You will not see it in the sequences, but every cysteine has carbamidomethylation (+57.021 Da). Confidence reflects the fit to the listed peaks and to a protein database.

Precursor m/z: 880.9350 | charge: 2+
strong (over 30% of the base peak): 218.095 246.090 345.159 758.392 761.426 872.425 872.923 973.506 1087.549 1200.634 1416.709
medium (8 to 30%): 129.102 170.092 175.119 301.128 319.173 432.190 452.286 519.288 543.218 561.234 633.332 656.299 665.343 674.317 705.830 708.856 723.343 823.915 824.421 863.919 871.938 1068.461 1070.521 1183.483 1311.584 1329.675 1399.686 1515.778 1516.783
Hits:
  NMVSEINPDKNSLGSR: 0.99
Theoretical neutral mass: 1759.8523 Da
Mass error: +1.8 ppm
Matched intensity: 84%
Bond coverage: 12 of 15
Observed mass: 1759.855 Da
Order not fixed by the main ion series: P8-D9, S12-L13, G14-S15
Peak labels: [(973.506, "y9"), (246.090, "b2"), (1087.549, "y10"), (1416.709, "y13"), (872.923, "parent-NH3^2+ M+1"), (345.159, "b3"), (872.425, "parent-NH3^2+"), (218.095, "a2"), (1200.634, "y11"), (758.392, "y14^2+"), (761.426, "y7"), (708.856, "y13^2+"), (543.218, "b5-H2O"), (561.234, "b5"), (1329.675, "y12"), (1516.783, "y14 M+1"), (674.317, "b6"), (1515.778, "y14"), (1070.521, "y10-NH3"), (1399.686, "y13-NH3"), (633.332, "y6"), (824.421, "y15^2+ M+1"), (175.119, "y1"), (319.173, "y3"), (432.190, "b4"), (823.915, "y15^2+"), (519.288, "y5"), (665.343, "y12^2+")]

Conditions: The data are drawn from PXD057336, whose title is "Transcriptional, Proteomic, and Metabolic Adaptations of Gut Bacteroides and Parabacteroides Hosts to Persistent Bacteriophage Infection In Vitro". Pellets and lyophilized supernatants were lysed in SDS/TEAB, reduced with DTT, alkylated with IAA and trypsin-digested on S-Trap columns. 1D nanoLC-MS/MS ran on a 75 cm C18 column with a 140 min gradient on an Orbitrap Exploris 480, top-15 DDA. Proteolytic enzyme: trypsin. Spectra were acquired by HCD fragmentation; the instrument was Orbitrap Exploris 480.